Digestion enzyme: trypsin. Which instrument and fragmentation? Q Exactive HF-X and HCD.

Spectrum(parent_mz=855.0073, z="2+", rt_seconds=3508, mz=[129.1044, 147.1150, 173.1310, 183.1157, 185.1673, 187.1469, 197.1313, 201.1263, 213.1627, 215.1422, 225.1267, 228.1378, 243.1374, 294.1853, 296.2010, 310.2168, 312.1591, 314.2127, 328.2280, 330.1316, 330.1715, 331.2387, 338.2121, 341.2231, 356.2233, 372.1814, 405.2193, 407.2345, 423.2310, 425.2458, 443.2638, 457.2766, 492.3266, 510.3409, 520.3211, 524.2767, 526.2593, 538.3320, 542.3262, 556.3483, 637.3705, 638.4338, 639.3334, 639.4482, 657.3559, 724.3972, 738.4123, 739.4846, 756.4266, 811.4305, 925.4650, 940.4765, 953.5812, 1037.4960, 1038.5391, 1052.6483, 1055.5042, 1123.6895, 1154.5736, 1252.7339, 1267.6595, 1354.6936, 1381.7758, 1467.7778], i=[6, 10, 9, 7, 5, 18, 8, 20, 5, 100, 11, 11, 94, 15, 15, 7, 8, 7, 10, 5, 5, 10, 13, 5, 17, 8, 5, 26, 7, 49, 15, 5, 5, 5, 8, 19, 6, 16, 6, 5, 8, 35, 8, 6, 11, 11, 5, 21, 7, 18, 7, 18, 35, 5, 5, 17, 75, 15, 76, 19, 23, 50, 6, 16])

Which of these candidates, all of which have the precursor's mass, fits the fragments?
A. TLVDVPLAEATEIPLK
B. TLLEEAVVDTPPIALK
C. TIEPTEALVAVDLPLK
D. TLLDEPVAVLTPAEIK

B, that is, TLLEEAVVDTPPIALK. b and y ions matched: 3 for A, 13 for B, 2 for C and 4 for D.

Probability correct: 99%
Identified fragments: y1 +K 147.1150, y3 +AL 331.2387, y6 +PPI 638.4338, y7 +T 739.4846, y9 +VD 953.5812, y10 +V 1052.6483, y11 +A 1123.6895, y12 +E 1252.7339, y13 +E 1381.7758, b2 +TL 215.1422, b3 +L 328.2280, b4 +E 457.2766, b6 +EA 657.3559, b7 +V 756.4266, y1-H2O 129.1044, y3-NH3 314.2127, b2-H2O 197.1313, b3-H2O 310.2168, b7-H2O 738.4123, a2 187.1469, int. LEE 372.1814, int. PPIAL 492.3266
Further peaks fit a co-eluting peptide: EIISLVDESSLTEFK/2 at m/z 855.46, with b2 243.1374, y2 294.1853, b3 356.2233, y3 423.2310, y4 524.2767, y6 724.3972, y7 811.4305, y8 940.4765, y9 1055.5042, y10 1154.5736, y11 1267.6595, y12 1354.6936, y13 1467.7778